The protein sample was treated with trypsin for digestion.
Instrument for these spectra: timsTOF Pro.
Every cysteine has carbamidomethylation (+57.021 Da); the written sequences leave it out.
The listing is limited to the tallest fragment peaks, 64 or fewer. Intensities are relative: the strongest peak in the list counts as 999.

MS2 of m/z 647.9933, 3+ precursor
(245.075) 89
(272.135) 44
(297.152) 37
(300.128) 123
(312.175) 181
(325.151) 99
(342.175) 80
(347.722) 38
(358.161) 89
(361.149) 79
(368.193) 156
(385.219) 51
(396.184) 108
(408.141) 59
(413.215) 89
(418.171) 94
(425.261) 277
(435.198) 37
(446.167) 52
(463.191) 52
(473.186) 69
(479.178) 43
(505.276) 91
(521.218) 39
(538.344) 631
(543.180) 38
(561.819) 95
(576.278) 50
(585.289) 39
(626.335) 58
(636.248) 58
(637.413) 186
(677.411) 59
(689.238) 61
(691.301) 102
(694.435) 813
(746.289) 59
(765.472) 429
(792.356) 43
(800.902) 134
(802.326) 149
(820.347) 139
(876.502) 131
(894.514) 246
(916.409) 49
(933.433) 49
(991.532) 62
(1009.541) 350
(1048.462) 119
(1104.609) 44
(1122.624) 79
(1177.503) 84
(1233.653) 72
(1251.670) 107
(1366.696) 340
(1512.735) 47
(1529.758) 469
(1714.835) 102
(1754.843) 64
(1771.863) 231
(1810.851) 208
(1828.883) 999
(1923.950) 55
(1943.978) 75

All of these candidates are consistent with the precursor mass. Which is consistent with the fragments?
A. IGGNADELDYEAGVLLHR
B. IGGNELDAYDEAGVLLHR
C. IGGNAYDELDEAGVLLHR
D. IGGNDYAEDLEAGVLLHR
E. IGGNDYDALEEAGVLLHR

C. Match counts for b and y ions: 17 for A, 18 for B, 28 for C, 21 for D and 15 for E.

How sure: high, 99%
Identified fragments:
y17	1828.88
y6	694.44
y4	538.34
y13	1529.76
y7	765.47
y9	1009.54
y12	1366.70
y3	425.26
y8	894.51
y16	1771.86
y17-H2O	1810.85
y5	637.41
y2	312.18
b8	820.35
y14++	800.90
y8-H2O	876.50
internal-GGNA	300.13
b10	1048.46
b5-NH3	396.18
y11	1251.67
b7	691.30
y15	1714.84
b4-NH3	325.15
y10++	561.82
y9++	505.28
internal-DEL	358.16
b5	413.22
internal-DE	245.08
b11	1177.50
b4	342.18
y10	1122.62
y11-H2O	1233.65
internal-DELD	473.19
y16-NH3	1754.84
y9-H2O	991.53
y6-NH3	677.41
internal-YDE	408.14
y11++	626.34
a5	385.22
b6	576.28
b9-NH3	916.41
b9	933.43
y13-NH3	1512.74
y10-H2O	1104.61
internal-AYDE	479.18
a8	792.36
y6++	347.72